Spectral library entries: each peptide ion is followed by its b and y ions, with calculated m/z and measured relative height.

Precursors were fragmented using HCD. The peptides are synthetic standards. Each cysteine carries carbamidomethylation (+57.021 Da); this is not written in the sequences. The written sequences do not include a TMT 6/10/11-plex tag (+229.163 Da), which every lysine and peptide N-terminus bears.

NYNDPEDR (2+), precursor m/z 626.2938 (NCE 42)
175.119	49	y1
290.146	35	y2
344.213	21	b1
419.188	1	y3
507.276	8	b2
516.241	100	y4
621.319	11	b3
736.346	53	b4
745.311	1	y6
908.374	1	y7
962.442	2	b6
1077.469	2	b7

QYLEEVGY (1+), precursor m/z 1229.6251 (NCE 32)
358.229	41	b1
521.292	45	b2
634.376	36	b3
763.419	60	b4
892.461	100	b5
991.530	32	b6
1048.551	12	b7

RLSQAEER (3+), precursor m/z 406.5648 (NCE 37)
175.119	100	y1
193.639	15	b1++
293.697	12	b3++
304.162	83	y2
357.727	28	b4++
393.245	31	b5++
433.204	29	y3
457.766	45	b6++
504.241	48	y4
522.288	15	b7++
586.387	16	b3
632.300	9	y5
714.446	10	b4
719.332	19	y6
832.416	10	y7

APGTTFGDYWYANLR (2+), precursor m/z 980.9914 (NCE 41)
175.119	49	y1
288.203	12	y2
301.207	100	b1
398.260	4	b2
402.246	9	y3
455.282	8	b3
473.283	16	y4
556.329	11	b4
636.346	11	y5
657.377	9	b5
804.445	3	b6
822.426	8	y6
861.467	1	b7
976.494	22	b8
985.489	42	y7
1100.516	3	y8
1139.557	8	b9
1157.537	7	y9
1304.606	4	y10
1405.654	2	y11
1660.775	2	y14

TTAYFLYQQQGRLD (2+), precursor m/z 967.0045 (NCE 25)
331.218	18	b1
432.266	10	b2
460.251	11	y4
503.303	22	b3
666.366	24	b4
813.434	22	b5
843.944	47	b12++
844.427	48	y7
900.486	100	b13++
926.518	30	b6
1007.490	30	y8
1089.582	15	b7
1120.575	12	y9
1217.640	8	b8
1267.643	16	y10
1430.706	15	y11
1501.743	8	y12
1602.791	8	y13